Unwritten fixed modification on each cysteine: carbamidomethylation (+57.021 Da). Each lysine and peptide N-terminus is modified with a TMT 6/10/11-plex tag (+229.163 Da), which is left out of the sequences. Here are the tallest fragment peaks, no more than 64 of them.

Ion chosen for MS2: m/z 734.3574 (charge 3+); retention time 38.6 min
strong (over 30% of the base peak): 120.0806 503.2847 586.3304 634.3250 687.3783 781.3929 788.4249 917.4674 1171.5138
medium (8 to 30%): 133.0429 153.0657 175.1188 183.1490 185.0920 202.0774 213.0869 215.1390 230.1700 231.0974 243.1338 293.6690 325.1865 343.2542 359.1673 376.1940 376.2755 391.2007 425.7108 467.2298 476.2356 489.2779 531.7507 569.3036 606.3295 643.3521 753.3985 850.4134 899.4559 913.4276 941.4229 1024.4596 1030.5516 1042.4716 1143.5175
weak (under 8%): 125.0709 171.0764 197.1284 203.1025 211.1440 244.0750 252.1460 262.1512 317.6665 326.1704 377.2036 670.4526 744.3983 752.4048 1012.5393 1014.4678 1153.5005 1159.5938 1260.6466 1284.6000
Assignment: ICMFCTELETTPINSR [very high]
Chemical formula: C90[13C]4H154N23[15N]O30S3
Theoretical neutral mass: 2200.0529 Da
Mass error: -1.2 ppm
Explained intensity: 85%
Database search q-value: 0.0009
Protein: General stress protein (EU348_10695, A0A411DMW6)
Measured neutral mass: 2200.050 Da
Marked peaks:
y1	175.1188
y2	262.1512
y3	376.1940
y4	489.2779
y5	586.3304
y5²⁺	293.6690
y6	687.3783
y7	788.4249
y8	917.4674
y9	1030.5516
y10	1159.5938
y11	1260.6466
b1	343.2542
b2	503.2847
b3	634.3250
b4	781.3929
b5	941.4229
b6	1042.4716
b7	1171.5138
b8	1284.6000
y3-NH3	359.1673
y5-NH3	569.3036
y8-H2O	899.4559
y9-H2O	1012.5393
b6-H2O	1024.4596
b7-H2O	1153.5005
a3	606.3295
a4	753.3985
a5	913.4276
a7	1143.5175
internal-PI-CO	183.1490
internal-TT-H2O	185.0920
internal-TT	203.1025
internal-PI	211.1440
internal-TE-H2O	213.0869
internal-EL-CO	215.1390
internal-TE	231.0974
internal-EL	243.1338
internal-PIN	325.1865
immonium F	120.0806
immonium C(cam)	133.0429
intact tag	230.1700

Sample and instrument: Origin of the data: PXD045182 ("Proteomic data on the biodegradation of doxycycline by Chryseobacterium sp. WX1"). Sample origin: Chryseobacterium sp. P567. Recorded for this sample: strain: WX1; material: cells; time: 24 h; medium: doxycycline degradation medium. Protease used: trypsin. MS instrument: Orbitrap Exploris 480 | fragmentation: HCD.